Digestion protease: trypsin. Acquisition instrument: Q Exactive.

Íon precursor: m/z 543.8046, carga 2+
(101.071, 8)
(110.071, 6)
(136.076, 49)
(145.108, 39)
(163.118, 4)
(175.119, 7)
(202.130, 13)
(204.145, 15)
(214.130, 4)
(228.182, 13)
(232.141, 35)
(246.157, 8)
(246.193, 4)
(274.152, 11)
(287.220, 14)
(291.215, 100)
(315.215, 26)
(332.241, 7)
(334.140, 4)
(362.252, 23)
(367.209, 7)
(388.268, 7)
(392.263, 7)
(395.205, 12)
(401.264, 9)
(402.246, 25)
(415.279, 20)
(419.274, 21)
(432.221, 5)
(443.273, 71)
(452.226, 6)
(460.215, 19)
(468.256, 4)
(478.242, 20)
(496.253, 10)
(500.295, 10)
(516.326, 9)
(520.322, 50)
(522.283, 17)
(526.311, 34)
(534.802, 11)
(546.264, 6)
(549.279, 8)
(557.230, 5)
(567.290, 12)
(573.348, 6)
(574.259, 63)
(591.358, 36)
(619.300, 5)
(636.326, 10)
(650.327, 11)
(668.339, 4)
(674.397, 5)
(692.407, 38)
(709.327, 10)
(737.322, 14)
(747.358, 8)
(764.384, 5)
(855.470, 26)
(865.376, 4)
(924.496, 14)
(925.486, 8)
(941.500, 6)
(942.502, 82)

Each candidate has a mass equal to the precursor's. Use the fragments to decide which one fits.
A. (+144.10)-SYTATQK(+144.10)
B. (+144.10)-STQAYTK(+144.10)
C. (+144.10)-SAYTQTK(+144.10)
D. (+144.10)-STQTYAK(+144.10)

Choose A, (+144.10)-SYTATQK(+144.10).

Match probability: 99%
Fragment annotation:
101.071 imm(Q)
136.076 imm(Y)
145.108 whole tag
204.145 a1
232.141 b1
291.215 y1
367.209 a2
395.205 b2
401.264 y2-H2O
402.246 y2-NH3
419.274 y2
468.256 a3
478.242 b3-H2O
496.253 b3
520.322 y3
534.802 parent-H2O++
549.279 b4-H2O
567.290 b4
573.348 y4-H2O
591.358 y4
650.327 b5-H2O
668.339 b5
674.397 y5-H2O
692.407 y5
855.470 y6